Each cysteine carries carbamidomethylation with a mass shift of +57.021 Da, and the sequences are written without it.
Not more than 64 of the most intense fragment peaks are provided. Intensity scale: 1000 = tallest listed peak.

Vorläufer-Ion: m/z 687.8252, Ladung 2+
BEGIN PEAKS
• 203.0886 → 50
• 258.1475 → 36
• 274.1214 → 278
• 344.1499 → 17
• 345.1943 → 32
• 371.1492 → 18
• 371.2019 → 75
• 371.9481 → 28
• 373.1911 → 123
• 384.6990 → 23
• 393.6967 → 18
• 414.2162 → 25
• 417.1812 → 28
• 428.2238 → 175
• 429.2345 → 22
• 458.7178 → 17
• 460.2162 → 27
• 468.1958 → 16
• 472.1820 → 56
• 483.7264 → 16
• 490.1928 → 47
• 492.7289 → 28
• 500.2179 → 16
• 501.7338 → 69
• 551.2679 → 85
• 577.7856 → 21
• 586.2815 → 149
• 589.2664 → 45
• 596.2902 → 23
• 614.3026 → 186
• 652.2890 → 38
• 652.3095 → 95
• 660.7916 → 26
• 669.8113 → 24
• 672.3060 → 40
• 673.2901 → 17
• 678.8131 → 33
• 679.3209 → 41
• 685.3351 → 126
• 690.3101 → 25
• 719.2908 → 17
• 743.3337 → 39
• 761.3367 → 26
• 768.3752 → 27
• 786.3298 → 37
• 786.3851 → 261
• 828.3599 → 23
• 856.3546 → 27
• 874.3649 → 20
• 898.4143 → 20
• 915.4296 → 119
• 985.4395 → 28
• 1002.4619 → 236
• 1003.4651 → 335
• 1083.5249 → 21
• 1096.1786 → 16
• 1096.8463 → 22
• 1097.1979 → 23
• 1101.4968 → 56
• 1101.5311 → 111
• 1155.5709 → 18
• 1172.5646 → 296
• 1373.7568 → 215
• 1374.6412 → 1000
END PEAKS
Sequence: AMAVSETAWGSHK, almost certain
Modified residues: none; Monoisotopic mass: 1373.6398 Da; Cleavages seen: 10 of 12
Ion assignments: 371.2019 y3, 428.2238 y4, 614.3026 y5, 685.3351 y6, 786.3851 y7, 393.6967 y7 2+, 915.4296 y8, 1002.4619 y9, 501.7338 y9 2+, 1101.5311 y10, 551.2679 y10 2+, 1172.5646 y11, 652.3095 y12 2+, 274.1214 b3, 373.1911 b4, 460.2162 b5, 589.2664 b6, 690.3101 b7, 596.2902 y5-H2O, 768.3752 y7-H2O, 985.4395 y9-NH3, 492.7289 y9-H2O 2+, 1083.5249 y10-H2O, 577.7856 y11-H2O 2+, 672.3060 b7-H2O, 743.3337 b8-H2O, 345.1943 a4, 678.8131 precursor-H2O 2+, 1374.6412 precursor, 468.1958 internal WGSH, 679.3209 precursor-H2O 2+ isotope

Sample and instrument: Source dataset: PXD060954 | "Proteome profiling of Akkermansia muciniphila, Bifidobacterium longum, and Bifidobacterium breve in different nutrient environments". The origin of the sample is Akkermansia muciniphila ATCC BAA-835. Sample details: strain: ATCC BAA-835; treatment: monoculture; medium: BHI base medium; material: cell pellet; time: 24 h. Digestion of the proteins employed trypsin. MS/MS acquired on timsTOF Pro.